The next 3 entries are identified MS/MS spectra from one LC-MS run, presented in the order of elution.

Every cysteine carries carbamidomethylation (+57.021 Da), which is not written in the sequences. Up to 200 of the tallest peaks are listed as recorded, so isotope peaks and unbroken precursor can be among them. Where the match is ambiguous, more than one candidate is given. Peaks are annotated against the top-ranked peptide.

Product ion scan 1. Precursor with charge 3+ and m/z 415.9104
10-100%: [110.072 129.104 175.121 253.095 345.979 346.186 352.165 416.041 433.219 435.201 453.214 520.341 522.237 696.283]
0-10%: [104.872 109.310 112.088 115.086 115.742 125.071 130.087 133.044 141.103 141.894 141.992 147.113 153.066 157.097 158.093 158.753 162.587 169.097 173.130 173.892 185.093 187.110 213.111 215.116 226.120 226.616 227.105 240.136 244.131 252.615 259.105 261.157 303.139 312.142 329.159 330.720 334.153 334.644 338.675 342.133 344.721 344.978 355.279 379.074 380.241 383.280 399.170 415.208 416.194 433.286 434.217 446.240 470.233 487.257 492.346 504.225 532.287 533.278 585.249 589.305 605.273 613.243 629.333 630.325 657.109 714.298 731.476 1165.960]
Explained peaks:
- 147.113: y1
- 261.157: y2
- 487.257: y4
- 244.131: y4²⁺
- 629.333: y6
- 383.280: b3
- 520.341: b4
- 344.721: b6²⁺
- 380.241: b7²⁺
- 129.104: y1-H2O
- 130.087: y1-NH3
- 470.233: y4-NH3
- 492.346: a4
- 110.072: imm. H
- 112.088: imm. R-NH3
Best match: RLLHPAAPENK
Probability: 0.90
Intensity explained: 17%
Cleavages seen: 7 of 10

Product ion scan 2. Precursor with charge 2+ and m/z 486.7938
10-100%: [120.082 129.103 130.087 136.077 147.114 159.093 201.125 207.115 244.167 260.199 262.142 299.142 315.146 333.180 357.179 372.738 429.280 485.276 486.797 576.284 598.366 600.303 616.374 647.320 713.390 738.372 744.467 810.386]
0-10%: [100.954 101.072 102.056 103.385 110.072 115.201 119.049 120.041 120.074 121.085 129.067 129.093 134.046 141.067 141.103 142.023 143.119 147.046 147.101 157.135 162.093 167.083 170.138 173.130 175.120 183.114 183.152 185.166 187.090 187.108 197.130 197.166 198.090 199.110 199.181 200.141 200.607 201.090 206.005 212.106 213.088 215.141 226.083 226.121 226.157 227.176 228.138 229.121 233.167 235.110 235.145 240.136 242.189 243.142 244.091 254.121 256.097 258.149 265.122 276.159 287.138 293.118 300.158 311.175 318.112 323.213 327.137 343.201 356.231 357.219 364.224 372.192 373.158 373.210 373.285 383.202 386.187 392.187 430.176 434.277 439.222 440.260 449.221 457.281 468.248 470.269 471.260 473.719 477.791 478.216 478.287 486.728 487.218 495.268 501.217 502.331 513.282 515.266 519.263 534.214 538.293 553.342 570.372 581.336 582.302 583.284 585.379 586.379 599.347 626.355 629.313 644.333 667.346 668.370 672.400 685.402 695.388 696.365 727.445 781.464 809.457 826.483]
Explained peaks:
- 147.114: y1
- 260.199: y2
- 373.285: y3
- 502.331: y4
- 616.374: y5
- 744.467: y6
- 372.738: y6²⁺
- 429.280: y7²⁺
- 229.121: b2
- 357.219: b3
- 471.260: b4
- 600.303: b5
- 713.390: b6
- 826.483: b7
- 129.103: y1-H2O
- 130.087: y1-NH3
- 242.189: y2-H2O
- 598.366: y5-H2O
- 599.347: y5-NH3
- 727.445: y6-NH3
- 364.224: y6-NH3²⁺
- 582.302: b5-H2O
- 583.284: b5-NH3
- 695.388: b6-H2O
- 696.365: b6-NH3
- 809.457: b7-NH3
- 201.125: a2
- 477.791: precursor-H2O²⁺
- 478.287: precursor-NH3²⁺
- 486.797: precursor²⁺
- 356.231: internal LKN
- 357.179: internal NEI
- 372.192: internal KNE
- 470.269: internal NEII
- 485.276: internal LKNE
- 102.056: imm. E
Best match: DLKNEIIK
Probability: 0.99
Intensity explained: 43%
Cleavages seen: 7 of 7
Likely co-fragmented peptide: YYAGWADK/2 at m/z 487.23, with y2 262.142, b2 327.137, y3 333.180, y4 519.263, y5 576.284, y6 647.320, y7 810.386

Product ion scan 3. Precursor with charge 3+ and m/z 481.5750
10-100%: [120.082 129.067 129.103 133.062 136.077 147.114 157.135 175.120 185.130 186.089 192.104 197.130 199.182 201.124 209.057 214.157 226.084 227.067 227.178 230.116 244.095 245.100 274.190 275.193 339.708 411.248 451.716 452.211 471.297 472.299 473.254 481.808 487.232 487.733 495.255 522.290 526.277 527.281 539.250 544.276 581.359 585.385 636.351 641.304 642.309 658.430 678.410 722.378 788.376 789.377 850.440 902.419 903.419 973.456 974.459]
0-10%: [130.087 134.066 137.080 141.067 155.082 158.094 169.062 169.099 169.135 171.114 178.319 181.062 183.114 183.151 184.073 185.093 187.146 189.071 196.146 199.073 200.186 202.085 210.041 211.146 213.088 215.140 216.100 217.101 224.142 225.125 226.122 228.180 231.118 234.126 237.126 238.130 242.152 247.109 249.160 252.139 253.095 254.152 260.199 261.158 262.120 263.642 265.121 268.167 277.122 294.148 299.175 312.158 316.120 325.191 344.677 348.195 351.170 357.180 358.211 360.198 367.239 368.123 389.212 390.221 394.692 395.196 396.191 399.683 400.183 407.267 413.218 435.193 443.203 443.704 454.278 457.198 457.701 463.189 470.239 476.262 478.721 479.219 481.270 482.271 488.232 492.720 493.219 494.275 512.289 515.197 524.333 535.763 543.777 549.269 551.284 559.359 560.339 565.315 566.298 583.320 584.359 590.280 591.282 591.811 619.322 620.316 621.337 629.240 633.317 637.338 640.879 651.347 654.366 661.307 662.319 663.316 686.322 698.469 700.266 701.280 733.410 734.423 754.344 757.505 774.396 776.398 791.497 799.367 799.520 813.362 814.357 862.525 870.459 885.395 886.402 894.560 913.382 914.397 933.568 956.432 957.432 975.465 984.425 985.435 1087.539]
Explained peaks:
- 175.120: y1
- 274.190: y2
- 526.277: y4
- 263.642: y4²⁺
- 641.304: y5
- 788.376: y6
- 394.692: y6²⁺
- 902.419: y7
- 451.716: y7²⁺
- 973.456: y8
- 487.232: y8²⁺
- 543.777: y9²⁺
- 244.095: b2
- 357.180: b3
- 158.094: y1-NH3
- 885.395: y7-NH3
- 443.203: y7-NH3²⁺
- 956.432: y8-NH3
- 478.721: y8-NH3²⁺
- 226.084: b2-H2O
- 227.067: b2-NH3
- 637.338: b6-H2O
- 216.100: a2
- 299.175: internal LAN
- 368.123: internal DHD
- 120.082: imm. F
- 245.100: b2 isotope
- 275.193: y2 isotope
- 443.704: y7-NH3²⁺ isotope
- 479.219: y8-NH3²⁺ isotope
- 527.281: y4 isotope
- 642.309: y5 isotope
- 789.377: y6 isotope
- 886.402: y7-NH3 isotope
- 957.432: y8-NH3 isotope
Best match: DQILANFDHDVR
Probability: 0.99
Intensity explained: 29%
Cleavages seen: 9 of 11

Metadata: Peptides were produced with trypsin as the protease. These are HCD spectra acquired on Orbitrap Fusion Lumos.